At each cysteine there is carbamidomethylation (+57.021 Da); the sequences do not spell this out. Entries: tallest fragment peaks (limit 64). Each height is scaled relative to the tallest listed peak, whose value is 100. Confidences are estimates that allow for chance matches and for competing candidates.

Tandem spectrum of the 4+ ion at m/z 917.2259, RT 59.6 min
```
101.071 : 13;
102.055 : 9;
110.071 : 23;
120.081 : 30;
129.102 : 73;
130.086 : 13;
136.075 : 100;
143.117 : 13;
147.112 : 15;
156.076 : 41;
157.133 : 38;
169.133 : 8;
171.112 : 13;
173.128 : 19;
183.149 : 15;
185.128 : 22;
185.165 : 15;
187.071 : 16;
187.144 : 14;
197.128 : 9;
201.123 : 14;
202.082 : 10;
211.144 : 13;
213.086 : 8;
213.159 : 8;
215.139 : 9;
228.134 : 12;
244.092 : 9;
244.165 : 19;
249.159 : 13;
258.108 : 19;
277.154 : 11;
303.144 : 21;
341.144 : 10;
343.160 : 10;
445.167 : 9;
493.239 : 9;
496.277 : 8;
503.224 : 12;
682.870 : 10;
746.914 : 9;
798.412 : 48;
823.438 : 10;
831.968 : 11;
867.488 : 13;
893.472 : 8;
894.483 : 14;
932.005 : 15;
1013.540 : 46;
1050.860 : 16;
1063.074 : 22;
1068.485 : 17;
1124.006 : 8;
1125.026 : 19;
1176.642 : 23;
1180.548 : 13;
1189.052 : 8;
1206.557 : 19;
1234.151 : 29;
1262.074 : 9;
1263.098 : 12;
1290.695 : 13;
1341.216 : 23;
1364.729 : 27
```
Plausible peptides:
  AISNNEADAVTLDGGLVYEAGLKPNNLKPVVAEFH: 90%
Mods: none; Formula: C163H257N43O53; Calculated monoisotopic mass: 3664.8737 Da; Precursor error: +0.2 ppm; Backbone bonds with an ion: 16 of 34; From protein: Serotransferrin (TF, Q29443); Residues the ladder does not order: A1-I2, S3-V10, G14-L16, G21-L22, P24-K28, P29-V31, A32-E33
Explained peaks:
* 102.055 = Imm-E
* 110.071 = Imm-H
* 120.081 = Imm-F
* 136.075 = Imm-Y
* 143.117 = AV-CO internal
* 156.076 = y1
* 157.133 = a2
* 169.133 = PV-CO internal
* 171.112 = AV internal
* 173.128 = IS-CO internal
* 185.128 = b2
* 185.165 = LV-CO internal
* 187.071 = AD internal
* 187.144 = TL-CO internal
* 197.128 = PV internal
* 201.123 = IS internal
* 202.082 = SN internal
* 213.159 = LV internal
* 215.139 = TL internal
* 228.134 = NL internal
* 244.092 = NE internal
* 244.165 = a3
* 258.108 = ADA internal
* 303.144 = y2
* 343.160 = LDGG internal
* 445.167 = SNNE internal
* 496.277 = PVVAE internal
* 503.224 = y4
* 682.870 = y12++
* 746.914 = y13++
* 798.412 = y7
* 831.968 = y15++
* 867.488 = y16++
* 894.483 = y25+++
* 932.005 = y17++
* 1013.540 = y18++
* 1063.074 = y19++
* 1068.485 = b11-H2O
* 1176.642 = y22++
* 1234.151 = y23++
* 1290.695 = y24++
* 1341.216 = y25++
* 1364.729 = y12

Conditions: The study covers Homo sapiens and Mycobacterium tuberculosis H37Rv. Sample conditions: material: exhaled breath condensate; extract: total protein, trypsin digest. Protease used: trypsin. The spectra were recorded on Q Exactive HF-X.